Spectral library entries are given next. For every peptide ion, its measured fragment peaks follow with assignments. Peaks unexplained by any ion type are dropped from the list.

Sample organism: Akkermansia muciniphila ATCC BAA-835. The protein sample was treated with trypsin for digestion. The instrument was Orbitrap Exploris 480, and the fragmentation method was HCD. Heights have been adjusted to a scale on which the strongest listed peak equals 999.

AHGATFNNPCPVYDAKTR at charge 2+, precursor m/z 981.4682
175.119 126 y1
181.109 100 a2
209.104 593 b2
266.125 319 b3
309.168 89 a4
337.162 314 b4
420.199 144 b5-H2O
438.210 206 b5
475.299 475 y4
567.267 117 b6-H2O
585.277 196 b6
590.324 105 y5
699.321 208 b7
753.390 140 y6
796.330 110 b8-NH3
813.365 479 b8
877.424 268 y16(2+)
945.955 130 y17(2+)
946.458 248 y17(2+) M+1
949.514 302 y8
1052.518 101 y9
1149.573 999 y10
1263.614 285 y11
1377.661 274 y12
1524.728 163 y13
Probability correct: 0.99

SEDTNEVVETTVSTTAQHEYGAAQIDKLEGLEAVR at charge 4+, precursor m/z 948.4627
189.087 511 a2
217.082 632 b2
244.093 225 NE internal
332.108 344 b3
343.161 214 NEV internal
433.157 268 b4
460.168 272 EDTN internal
530.174 205 b5-NH3
644.374 250 y6
659.216 349 b6-NH3
676.242 486 b6
758.287 206 b7-NH3
773.416 254 y7
775.305 201 b7
829.759 194 y23(3+)
886.503 224 y8
896.458 222 y25(3+)
930.141 374 y26(3+)
930.475 734 y26(3+) M+1
973.157 491 y27(3+)
973.490 999 y27(3+) M+1
1006.180 696 y28(3+)
1039.204 260 y29(3+)
1039.535 590 y29(3+) M+1
1099.576 203 y20(2+)
1129.620 191 y10
1150.096 219 y21(2+)
1150.589 344 y21(2+) M+1
1200.610 272 y22(2+)
1244.126 819 y23(2+)
1293.662 258 y24(2+)
1394.714 196 y26(2+)
Probability correct: 0.99